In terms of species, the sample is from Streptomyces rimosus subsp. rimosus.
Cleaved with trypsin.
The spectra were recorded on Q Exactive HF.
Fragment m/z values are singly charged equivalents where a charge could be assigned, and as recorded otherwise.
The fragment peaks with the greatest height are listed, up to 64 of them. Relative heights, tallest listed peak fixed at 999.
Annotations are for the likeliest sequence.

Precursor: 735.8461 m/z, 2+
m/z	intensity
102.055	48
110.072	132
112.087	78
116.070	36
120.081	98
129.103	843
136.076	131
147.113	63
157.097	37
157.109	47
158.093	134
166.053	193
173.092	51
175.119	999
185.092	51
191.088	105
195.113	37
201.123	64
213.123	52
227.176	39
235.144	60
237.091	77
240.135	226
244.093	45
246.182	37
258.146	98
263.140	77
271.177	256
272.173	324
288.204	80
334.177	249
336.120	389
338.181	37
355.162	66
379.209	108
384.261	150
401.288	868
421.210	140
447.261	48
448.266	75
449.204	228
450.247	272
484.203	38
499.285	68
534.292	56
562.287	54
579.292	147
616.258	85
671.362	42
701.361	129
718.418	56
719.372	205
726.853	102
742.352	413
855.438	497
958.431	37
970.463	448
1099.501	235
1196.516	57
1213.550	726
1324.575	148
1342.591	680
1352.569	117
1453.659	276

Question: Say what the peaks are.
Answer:
imm. E 102.055
imm. R-NH3 112.087
imm. F 120.081
imm. Y 136.076
y1-H2O 157.109
y1-NH3 158.093
y1 175.119
b2-H2O 240.135
int(EN) 244.093
b2 258.146
b3-NH3 355.162
y3 379.209
y4 450.247
b4-NH3 484.203
y5 579.292
b5 616.258
y6 742.352
y7 855.438
y8 970.463
y9 1099.501
y10-NH3 1196.516
y10 1213.550
y11-H2O 1324.575
y11 1342.591

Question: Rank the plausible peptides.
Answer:
  KENEDLYEAGFR: 99%

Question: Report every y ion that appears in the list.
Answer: y1, y3, y4, y5, y6, y7, y8, y9, y10 and y11.

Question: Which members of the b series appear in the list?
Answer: b2 and b5.

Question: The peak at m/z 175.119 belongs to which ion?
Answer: That's y1 at m/z 175.119, in other words the last residue (R), charge 1+.